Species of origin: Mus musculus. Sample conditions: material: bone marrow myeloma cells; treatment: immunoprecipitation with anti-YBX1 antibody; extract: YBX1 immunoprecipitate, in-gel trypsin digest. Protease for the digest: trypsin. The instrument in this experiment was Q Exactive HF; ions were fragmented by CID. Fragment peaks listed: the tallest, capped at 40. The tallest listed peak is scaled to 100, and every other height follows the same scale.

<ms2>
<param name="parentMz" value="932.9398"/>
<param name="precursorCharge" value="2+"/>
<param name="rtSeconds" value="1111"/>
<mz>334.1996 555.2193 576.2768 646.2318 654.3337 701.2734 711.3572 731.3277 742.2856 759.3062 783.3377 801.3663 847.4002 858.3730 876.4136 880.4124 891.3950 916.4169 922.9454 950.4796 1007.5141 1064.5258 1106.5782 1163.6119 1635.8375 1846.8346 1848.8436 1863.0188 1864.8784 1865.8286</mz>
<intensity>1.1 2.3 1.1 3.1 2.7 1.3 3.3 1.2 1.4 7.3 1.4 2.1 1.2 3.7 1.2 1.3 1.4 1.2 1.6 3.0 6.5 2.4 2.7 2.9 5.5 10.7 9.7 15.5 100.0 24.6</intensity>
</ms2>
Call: (cam)-GDQC(cam)QLVGPAQPSHWK
Est. probability: 0.30
Lower-ranked matches: GD(cam)QC(cam)QLVGPAQPSHWK (confidence 0.05); something unlisted (confidence 0.65)
Measured neutral mass: 1863.865 Da
Peak assignments (top candidate):
- 654.3337: y(5)
- 950.4796: y(8)
- 1007.5141: y(9)
- 1106.5782: y(10)
- 1635.8375: y(14)
- 646.2318: b(5)
- 759.3062: b(6)
- 858.3730: b(7)
- 742.2856: b(6)-NH3
- 1864.8784: prec